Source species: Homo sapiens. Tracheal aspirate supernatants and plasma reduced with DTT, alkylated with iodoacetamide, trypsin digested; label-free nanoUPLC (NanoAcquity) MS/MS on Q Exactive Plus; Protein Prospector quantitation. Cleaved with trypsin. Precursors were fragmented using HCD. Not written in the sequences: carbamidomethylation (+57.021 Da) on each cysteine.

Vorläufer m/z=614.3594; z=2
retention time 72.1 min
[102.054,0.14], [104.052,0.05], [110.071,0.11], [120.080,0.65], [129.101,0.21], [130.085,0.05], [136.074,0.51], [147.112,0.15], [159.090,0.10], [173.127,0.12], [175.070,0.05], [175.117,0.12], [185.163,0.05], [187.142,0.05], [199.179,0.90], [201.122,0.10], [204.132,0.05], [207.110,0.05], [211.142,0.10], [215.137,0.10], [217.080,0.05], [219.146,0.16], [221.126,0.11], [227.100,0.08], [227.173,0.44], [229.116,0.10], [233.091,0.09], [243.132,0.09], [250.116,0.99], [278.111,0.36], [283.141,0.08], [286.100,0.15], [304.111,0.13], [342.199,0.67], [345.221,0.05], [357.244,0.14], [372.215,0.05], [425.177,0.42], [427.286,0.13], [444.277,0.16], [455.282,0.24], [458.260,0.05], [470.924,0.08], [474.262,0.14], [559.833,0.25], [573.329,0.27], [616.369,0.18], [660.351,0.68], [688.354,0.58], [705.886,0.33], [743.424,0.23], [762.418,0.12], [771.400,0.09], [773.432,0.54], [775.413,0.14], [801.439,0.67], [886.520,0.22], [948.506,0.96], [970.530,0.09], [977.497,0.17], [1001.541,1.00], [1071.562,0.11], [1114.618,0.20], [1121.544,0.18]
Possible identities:
#1 ILDLISESPIK | 99%
Molecular formula: C56H98N12O18 | Theoretical neutral mass: 1226.7122 Da | Precursor error: -6.5 ppm | Cleavages seen: 8 of 10 | Organism: Homo sapiens | Measured neutral mass: 1226.704 Da | Specificity: one end was not made by the enzyme | Residues the ladder does not order: S6-E7, P9-I10
Fragment annotation: {"102.054": "E immonium", "129.101": "y1-H2O", "130.085": "y1-NH3", "147.112": "y1", "199.179": "a2", "227.173": "b2", "286.100": "internal SES-H2O", "304.111": "internal SES", "342.199": "b3", "357.244": "y3", "427.286": "a4", "444.277": "y4", "455.282": "b4", "660.351": "y6", "773.432": "y7", "886.520": "y8", "1001.541": "y9", "1114.618": "y10"}